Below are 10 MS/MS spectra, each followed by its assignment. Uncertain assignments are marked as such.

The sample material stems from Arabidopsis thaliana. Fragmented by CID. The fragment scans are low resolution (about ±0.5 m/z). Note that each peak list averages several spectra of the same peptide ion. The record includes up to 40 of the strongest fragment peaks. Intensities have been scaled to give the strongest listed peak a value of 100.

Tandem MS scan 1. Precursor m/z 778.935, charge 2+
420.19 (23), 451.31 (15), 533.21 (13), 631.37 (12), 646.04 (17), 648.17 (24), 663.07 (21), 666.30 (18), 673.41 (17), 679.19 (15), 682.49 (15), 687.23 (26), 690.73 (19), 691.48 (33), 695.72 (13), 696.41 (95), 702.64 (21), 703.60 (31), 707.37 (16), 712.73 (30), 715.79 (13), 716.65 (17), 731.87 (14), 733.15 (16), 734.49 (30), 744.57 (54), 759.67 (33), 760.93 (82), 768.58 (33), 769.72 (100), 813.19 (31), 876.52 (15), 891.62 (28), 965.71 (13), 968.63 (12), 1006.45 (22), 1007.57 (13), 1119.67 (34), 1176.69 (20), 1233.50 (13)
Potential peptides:
#1 [+304.2054]-NVLIFDLGGGTF | 0.99
Modifications: an iTRAQ 8-plex tag on the N-terminus; Elemental formula: C66[13C]7H113N16[15N]O20; Matched intensity: 34%; Bond coverage: 6 of 11
Peak annotations:
420.19 23 y5-H2O
451.31 15 n/a
533.21 13 y6-H2O
631.37 12 b3
646.04 17 n/a
648.17 24 n/a
663.07 21 n/a
666.30 18 y7
673.41 17 n/a
679.19 15 n/a
682.49 15 n/a
687.23 26 n/a
690.73 19 n/a
691.48 33 n/a
695.72 13 n/a
696.41 95 n/a
702.64 21 n/a
703.60 31 n/a
707.37 16 n/a
712.73 30 n/a
715.79 13 n/a
716.65 17 n/a
731.87 14 n/a
733.15 16 n/a
734.49 30 n/a
744.57 54 b4
759.67 33 n/a
760.93 82 n/a
768.58 33 n/a
769.72 100 parent-H2O^2+
813.19 31 y8
876.52 15 n/a
891.62 28 b5
965.71 13 n/a
968.63 12 n/a
1006.45 22 b6
1007.57 13 b6 iso1
1119.67 34 b7
1176.69 20 b8
1233.50 13 n/a

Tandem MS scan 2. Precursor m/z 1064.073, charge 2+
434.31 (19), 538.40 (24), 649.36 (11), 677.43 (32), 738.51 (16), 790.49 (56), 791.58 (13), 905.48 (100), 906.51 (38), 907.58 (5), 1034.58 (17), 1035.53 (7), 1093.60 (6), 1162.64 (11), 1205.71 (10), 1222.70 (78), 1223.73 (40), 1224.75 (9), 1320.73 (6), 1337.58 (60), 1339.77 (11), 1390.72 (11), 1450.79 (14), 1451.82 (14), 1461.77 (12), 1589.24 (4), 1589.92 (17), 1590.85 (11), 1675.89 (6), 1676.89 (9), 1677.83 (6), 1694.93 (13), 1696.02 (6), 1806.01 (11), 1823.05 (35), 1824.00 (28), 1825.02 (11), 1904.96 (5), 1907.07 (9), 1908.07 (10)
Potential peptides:
#1 [+304.2054]-ESGVIN[+0.9840]EQNLAESK[+304.2054] | 0.99
Modifications: an iTRAQ 8-plex tag on the N-terminus, deamidation on N6 and an iTRAQ 8-plex tag on K14; Elemental formula: C76[13C]14H151N23[15N]2O33; Matched intensity: 76%; Bond coverage: 9 of 13
Peak annotations:
434.31 19 b1
538.40 24 y2
649.36 11 a4 or y3-H2O
677.43 32 b4
738.51 16 y4
790.49 56 b5
791.58 13 b5 iso1
905.48 100 b6
906.51 38 b6 iso1
907.58 5 n/a
1034.58 17 b7
1035.53 7 b7 iso1
1093.60 6 y7
1162.64 11 b8
1205.71 10 y8-NH3
1222.70 78 y8
1223.73 40 y8 iso1
1224.75 9 n/a
1320.73 6 y9-NH3
1337.58 60 y9
1339.77 11 n/a
1390.72 11 n/a
1450.79 14 y10
1451.82 14 y10 iso1
1461.77 12 n/a
1589.24 4 n/a
1589.92 17 b12 or y12-NH3
1590.85 11 n/a
1675.89 6 y13-H2O
1676.89 9 b13
1677.83 6 b13 iso1
1694.93 13 n/a
1696.02 6 n/a
1806.01 11 n/a
1823.05 35 n/a
1824.00 28 n/a
1825.02 11 n/a
1904.96 5 n/a
1907.07 9 n/a
1908.07 10 n/a

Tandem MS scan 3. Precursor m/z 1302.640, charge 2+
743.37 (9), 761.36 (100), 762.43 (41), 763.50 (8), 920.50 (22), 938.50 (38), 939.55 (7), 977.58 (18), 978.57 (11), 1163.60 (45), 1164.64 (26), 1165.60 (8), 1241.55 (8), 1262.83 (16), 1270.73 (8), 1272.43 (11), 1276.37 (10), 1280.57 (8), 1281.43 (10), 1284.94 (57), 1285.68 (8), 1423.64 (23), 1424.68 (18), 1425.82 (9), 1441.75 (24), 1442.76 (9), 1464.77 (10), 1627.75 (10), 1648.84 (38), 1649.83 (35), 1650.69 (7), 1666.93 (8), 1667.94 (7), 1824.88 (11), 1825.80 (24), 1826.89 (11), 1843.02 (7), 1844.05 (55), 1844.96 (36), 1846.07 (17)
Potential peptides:
#1 [+304.2054]-AESSTGTW[+15.9949]TTVWTDGLTSLDR | 0.90
Modifications: an iTRAQ 8-plex tag on the N-terminus and oxidation on W8; Elemental formula: C105[13C]7H174N29[15N]O41; Matched intensity: 71%; Bond coverage: 8 of 20
Peak annotations:
743.37 9 y7-H2O
761.36 100 y7
762.43 41 y7 iso1
763.50 8 n/a
920.50 22 b7-H2O
938.50 38 b7
939.55 7 b7 iso1
977.58 18 y9
978.57 11 y9 iso1
1163.60 45 y10
1164.64 26 y10 iso1
1165.60 8 n/a
1241.55 8 b9
1262.83 16 y11
1270.73 8 n/a
1272.43 11 n/a
1276.37 10 n/a
1280.57 8 n/a
1281.43 10 n/a
1284.94 57 n/a
1285.68 8 n/a
1423.64 23 b11-H2O
1424.68 18 b11-H2O iso1
1425.82 9 n/a
1441.75 24 b11
1442.76 9 b11 iso1
1464.77 10 y13
1627.75 10 b12
1648.84 38 n/a
1649.83 35 n/a
1650.69 7 n/a
1666.93 8 y14
1667.94 7 y14 iso1
1824.88 11 y16
1825.80 24 b14-H2O
1826.89 11 b14-H2O iso1
1843.02 7 n/a
1844.05 55 b14
1844.96 36 b14 iso1
1846.07 17 n/a

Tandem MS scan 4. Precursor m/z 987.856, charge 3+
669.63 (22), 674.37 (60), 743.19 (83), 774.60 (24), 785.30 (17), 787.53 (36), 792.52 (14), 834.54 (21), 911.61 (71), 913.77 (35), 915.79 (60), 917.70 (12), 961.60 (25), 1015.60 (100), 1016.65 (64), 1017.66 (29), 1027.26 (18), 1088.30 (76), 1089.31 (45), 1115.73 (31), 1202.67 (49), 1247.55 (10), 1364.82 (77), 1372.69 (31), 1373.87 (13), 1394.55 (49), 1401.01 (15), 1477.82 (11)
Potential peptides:
#1 [+304.2054]-IQVEHPVTEM[+15.9949]IYSVDLIEEQIR | 0.90
Modifications: an iTRAQ 8-plex tag on the N-terminus and oxidation on M10; Elemental formula: C124[13C]7H213N32[15N]O42S; Matched intensity: 67%; Bond coverage: 9 of 21
Peak annotations:
669.63 22 b9^2+
674.37 60 y5
743.19 83 b10^2+
774.60 24 b4
785.30 17 n/a
787.53 36 y6
792.52 14 n/a
834.54 21 n/a
911.61 71 b5
913.77 35 n/a
915.79 60 b13-H2O^2+
917.70 12 n/a
961.60 25 n/a
1015.60 100 y8
1016.65 64 y8 iso1
1017.66 29 n/a
1027.26 18 n/a
1088.30 76 b16^2+
1089.31 45 n/a
1115.73 31 n/a
1202.67 49 n/a
1247.55 10 n/a
1364.82 77 y11
1372.69 31 n/a
1373.87 13 n/a
1394.55 49 b21^2+
1401.01 15 n/a
1477.82 11 y12

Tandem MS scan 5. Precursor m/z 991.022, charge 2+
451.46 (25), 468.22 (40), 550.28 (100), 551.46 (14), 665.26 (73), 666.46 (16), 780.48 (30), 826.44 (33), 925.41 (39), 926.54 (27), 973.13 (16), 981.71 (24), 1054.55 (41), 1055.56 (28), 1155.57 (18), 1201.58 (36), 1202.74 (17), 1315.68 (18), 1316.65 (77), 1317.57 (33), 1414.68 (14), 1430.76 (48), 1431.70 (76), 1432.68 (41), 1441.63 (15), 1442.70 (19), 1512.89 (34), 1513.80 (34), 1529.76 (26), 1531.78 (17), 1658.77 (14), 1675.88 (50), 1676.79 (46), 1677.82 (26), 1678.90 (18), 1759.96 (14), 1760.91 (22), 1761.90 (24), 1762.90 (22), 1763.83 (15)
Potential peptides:
#1 [+304.2054]-YAGTEVEFN[+0.9840]DVK[+304.2054] | 0.99
Modifications: an iTRAQ 8-plex tag on the N-terminus, deamidation on N9 and an iTRAQ 8-plex tag on K12; Elemental formula: C75[13C]14H137N19[15N]2O29; Matched intensity: 65%; Bond coverage: 9 of 11
Peak annotations:
451.46 25 y1
468.22 40 b1
550.28 100 y2
551.46 14 y2 iso1
665.26 73 y3
666.46 16 y3 iso1
780.48 30 y4
826.44 33 b5
925.41 39 b6
926.54 27 b6 iso1
973.13 16 n/a
981.71 24 n/a
1054.55 41 b7
1055.56 28 b7 iso1
1155.57 18 y7
1201.58 36 b8
1202.74 17 b8 iso1
1315.68 18 n/a
1316.65 77 b9
1317.57 33 b9 iso1
1414.68 14 b10-NH3
1430.76 48 n/a
1431.70 76 b10
1432.68 41 b10 iso1
1441.63 15 n/a
1442.70 19 y10
1512.89 34 n/a
1513.80 34 y11
1529.76 26 n/a
1531.78 17 n/a
1658.77 14 n/a
1675.88 50 n/a
1676.79 46 n/a
1677.82 26 n/a
1678.90 18 n/a
1759.96 14 n/a
1760.91 22 n/a
1761.90 24 n/a
1762.90 22 n/a
1763.83 15 n/a

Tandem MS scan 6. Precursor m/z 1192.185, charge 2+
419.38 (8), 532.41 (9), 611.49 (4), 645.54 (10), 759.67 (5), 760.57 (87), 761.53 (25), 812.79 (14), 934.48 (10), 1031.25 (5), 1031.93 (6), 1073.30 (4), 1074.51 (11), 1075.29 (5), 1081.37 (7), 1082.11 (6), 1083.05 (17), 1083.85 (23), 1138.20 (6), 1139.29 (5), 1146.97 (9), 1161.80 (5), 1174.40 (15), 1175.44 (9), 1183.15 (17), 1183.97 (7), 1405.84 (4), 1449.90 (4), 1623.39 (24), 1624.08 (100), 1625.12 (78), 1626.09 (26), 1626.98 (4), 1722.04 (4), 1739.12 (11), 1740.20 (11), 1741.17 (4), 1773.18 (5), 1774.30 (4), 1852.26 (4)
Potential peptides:
#1 [+304.2054]-NILN[+0.9840]GTVFREPIIC[+57.0215]K[+304.2054] | 0.90
Modifications: an iTRAQ 8-plex tag on the N-terminus, deamidation on N4, carbamidomethylation on C14 and an iTRAQ 8-plex tag on K15; Elemental formula: C93[13C]14H179N27[15N]2O29S; Matched intensity: 66%; Bond coverage: 6 of 14
Peak annotations:
419.38 8 b1
532.41 9 b2
611.49 4 y2
645.54 10 b3
759.67 5 n/a
760.57 87 b4
761.53 25 b4 iso1
812.79 14 y11^2+
934.48 10 y5
1031.25 5 n/a
1031.93 6 n/a
1073.30 4 n/a
1074.51 11 n/a
1075.29 5 n/a
1081.37 7 n/a
1082.11 6 n/a
1083.05 17 n/a
1083.85 23 n/a
1138.20 6 n/a
1139.29 5 n/a
1146.97 9 n/a
1161.80 5 n/a
1174.40 15 n/a
1175.44 9 n/a
1183.15 17 parent-H2O^2+
1183.97 7 n/a
1405.84 4 n/a
1449.90 4 b10
1623.39 24 n/a
1624.08 100 y11
1625.12 78 y11 iso1
1626.09 26 n/a
1626.98 4 n/a
1722.04 4 y12-NH3
1739.12 11 y12
1740.20 11 y12 iso1
1741.17 4 n/a
1773.18 5 b13
1774.30 4 b13 iso1
1852.26 4 y13

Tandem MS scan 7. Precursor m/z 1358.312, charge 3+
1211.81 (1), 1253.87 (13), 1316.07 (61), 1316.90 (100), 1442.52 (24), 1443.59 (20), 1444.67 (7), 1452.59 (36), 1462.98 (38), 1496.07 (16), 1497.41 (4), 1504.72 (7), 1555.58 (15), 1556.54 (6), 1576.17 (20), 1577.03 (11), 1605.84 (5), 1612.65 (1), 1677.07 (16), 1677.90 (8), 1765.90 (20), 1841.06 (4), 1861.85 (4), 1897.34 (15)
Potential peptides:
#1 [+304.2054]-GDIPTYVVGVNADAYSHDEPIISNASC[+57.0215]TTNC[+57.0215]LAPF | 0.90
Modifications: an iTRAQ 8-plex tag on the N-terminus, carbamidomethylation on C27 and carbamidomethylation on C31; Elemental formula: C170[13C]7H270N45[15N]O60S2; Matched intensity: 64%; Bond coverage: 8 of 34
Peak annotations:
1211.81 1 n/a
1253.87 13 n/a
1316.07 61 b22^2+
1316.90 100 n/a
1442.52 24 y13
1443.59 20 y13 iso1
1444.67 7 n/a
1452.59 36 b25^2+
1462.98 38 y27^2+
1496.07 16 b26^2+
1497.41 4 n/a
1504.72 7 n/a
1555.58 15 y14
1556.54 6 y14 iso1
1576.17 20 b27^2+
1577.03 11 n/a
1605.84 5 b13
1612.65 1 n/a
1677.07 16 b29^2+ or b14
1677.90 8 n/a
1765.90 20 y16
1841.06 4 n/a
1861.85 4 n/a
1897.34 15 b33-NH3^2+ or b33-H2O^2+

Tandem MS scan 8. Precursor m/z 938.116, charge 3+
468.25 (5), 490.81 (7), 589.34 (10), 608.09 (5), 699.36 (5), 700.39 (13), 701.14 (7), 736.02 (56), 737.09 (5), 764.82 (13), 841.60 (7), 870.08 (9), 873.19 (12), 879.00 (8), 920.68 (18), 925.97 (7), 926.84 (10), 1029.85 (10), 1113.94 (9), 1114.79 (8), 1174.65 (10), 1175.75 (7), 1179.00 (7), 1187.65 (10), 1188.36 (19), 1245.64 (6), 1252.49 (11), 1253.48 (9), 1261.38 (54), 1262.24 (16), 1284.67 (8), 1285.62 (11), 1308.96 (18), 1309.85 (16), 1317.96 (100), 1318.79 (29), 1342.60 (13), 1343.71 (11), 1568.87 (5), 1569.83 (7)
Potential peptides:
#1 [+304.2054]-HTGPGILSM[+15.9949]ANAGPNTN[+0.9840]GSQFFIC[+57.0215] | 0.80
#2 [+304.2054]-HTGPGILSM[+15.9949]ANAGPNTNGSQ[+0.9840]FFIC[+57.0215] | 0.10
#3 [+304.2054]-HTGPGILSM[+15.9949]ANAGPN[+0.9840]TNGSQFFIC[+57.0215] | 0.05
Peak annotations (first sequence):
468.25 5 n/a
490.81 7 b7^2+
589.34 10 n/a
608.09 5 b9^2+
699.36 5 n/a
700.39 13 b11^2+
701.14 7 n/a
736.02 56 b12^2+
737.09 5 n/a
764.82 13 b13^2+
841.60 7 n/a
870.08 9 b15^2+
873.19 12 n/a
879.00 8 n/a
920.68 18 b16^2+
925.97 7 n/a
926.84 10 n/a
1029.85 10 n/a
1113.94 9 b20^2+
1114.79 8 n/a
1174.65 10 n/a
1175.75 7 n/a
1179.00 7 n/a
1187.65 10 b21^2+
1188.36 19 y10
1245.64 6 n/a
1252.49 11 b22-H2O^2+ or b22-NH3^2+
1253.48 9 n/a
1261.38 54 b22^2+
1262.24 16 n/a
1284.67 8 n/a
1285.62 11 y11 or b10
1308.96 18 n/a
1309.85 16 n/a
1317.96 100 b23^2+
1318.79 29 n/a
1342.60 13 y12
1343.71 11 y12 iso1
1568.87 5 n/a
1569.83 7 n/a

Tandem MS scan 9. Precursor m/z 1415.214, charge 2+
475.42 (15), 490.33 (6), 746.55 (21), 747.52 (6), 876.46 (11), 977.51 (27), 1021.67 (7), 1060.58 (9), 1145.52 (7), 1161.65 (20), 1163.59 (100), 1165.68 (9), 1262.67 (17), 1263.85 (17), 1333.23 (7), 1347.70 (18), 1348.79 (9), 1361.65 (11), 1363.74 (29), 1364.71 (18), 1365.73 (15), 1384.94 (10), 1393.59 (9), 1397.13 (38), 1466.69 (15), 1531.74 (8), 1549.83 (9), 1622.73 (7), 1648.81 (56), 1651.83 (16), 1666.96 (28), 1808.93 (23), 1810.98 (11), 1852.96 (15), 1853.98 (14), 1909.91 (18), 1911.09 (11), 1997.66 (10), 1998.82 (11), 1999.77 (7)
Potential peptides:
#1 [+304.2054]-AVAAESSTGTWTTVWTDGLTSLDR | 0.90
Modifications: an iTRAQ 8-plex tag on the N-terminus; Elemental formula: C116[13C]7H193N32[15N]O43; Matched intensity: 78%; Bond coverage: 11 of 23
Peak annotations:
475.42 15 b2
490.33 6 y4
746.55 21 b5
747.52 6 b5 iso1
876.46 11 y8
977.51 27 y9
1021.67 7 b8
1060.58 9 b9-H2O
1145.52 7 y10-H2O
1161.65 20 b10-H2O
1163.59 100 y10
1165.68 9 n/a
1262.67 17 y11
1263.85 17 y11 iso1
1333.23 7 n/a
1347.70 18 b11-H2O
1348.79 9 b11-H2O iso1
1361.65 11 n/a
1363.74 29 y12
1364.71 18 y12 iso1
1365.73 15 b11
1384.94 10 n/a
1393.59 9 n/a
1397.13 38 n/a
1466.69 15 b12
1531.74 8 n/a
1549.83 9 b13-H2O
1622.73 7 n/a
1648.81 56 b14-H2O
1651.83 16 n/a
1666.96 28 b14
1808.93 23 y16
1810.98 11 n/a
1852.96 15 b15
1853.98 14 b15 iso1
1909.91 18 y17
1911.09 11 y17 iso1
1997.66 10 n/a
1998.82 11 n/a
1999.77 7 n/a

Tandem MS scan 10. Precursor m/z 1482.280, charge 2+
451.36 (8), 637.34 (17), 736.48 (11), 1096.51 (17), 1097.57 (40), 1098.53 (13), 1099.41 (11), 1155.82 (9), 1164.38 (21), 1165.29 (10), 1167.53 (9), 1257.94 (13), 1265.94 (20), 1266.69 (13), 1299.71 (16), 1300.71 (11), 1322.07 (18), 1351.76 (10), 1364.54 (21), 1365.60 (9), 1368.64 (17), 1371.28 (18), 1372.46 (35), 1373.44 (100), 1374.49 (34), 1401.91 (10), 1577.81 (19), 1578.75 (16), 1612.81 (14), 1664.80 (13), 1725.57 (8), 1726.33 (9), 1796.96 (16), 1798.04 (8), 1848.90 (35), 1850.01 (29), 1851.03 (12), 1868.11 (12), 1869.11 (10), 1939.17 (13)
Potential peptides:
#1 [+304.2054]-EAC[+57.0215]K[+304.2054]W[+15.9949]SPELAAAC[+57.0215]EVWK[+304.2054] | 0.99
Modifications: an iTRAQ 8-plex tag on the N-terminus, carbamidomethylation on C3, an iTRAQ 8-plex tag on K4, oxidation on W5, carbamidomethylation on C13 and an iTRAQ 8-plex tag on K17; Elemental formula: C111[13C]21H207N32[15N]3O37S2; Matched intensity: 46%; Bond coverage: 9 of 16
Peak annotations:
451.36 8 y1
637.34 17 y2 or a3
736.48 11 y3
1096.51 17 y6
1097.57 40 b4
1098.53 13 b4 iso1
1099.41 11 n/a
1155.82 9 n/a
1164.38 21 n/a
1165.29 10 n/a
1167.53 9 y7
1257.94 13 n/a
1265.94 20 y16^2+
1266.69 13 n/a
1299.71 16 b5
1300.71 11 b5 iso1
1322.07 18 n/a
1351.76 10 y9
1364.54 21 n/a
1365.60 9 n/a
1368.64 17 b6-H2O
1371.28 18 n/a
1372.46 35 n/a
1373.44 100 n/a
1374.49 34 n/a
1401.91 10 n/a
1577.81 19 y11
1578.75 16 y11 iso1
1612.81 14 b8
1664.80 13 y12
1725.57 8 n/a
1726.33 9 n/a
1796.96 16 b10
1798.04 8 b10 iso1
1848.90 35 y13-H2O
1850.01 29 n/a
1851.03 12 n/a
1868.11 12 b11
1869.11 10 b11 iso1
1939.17 13 n/a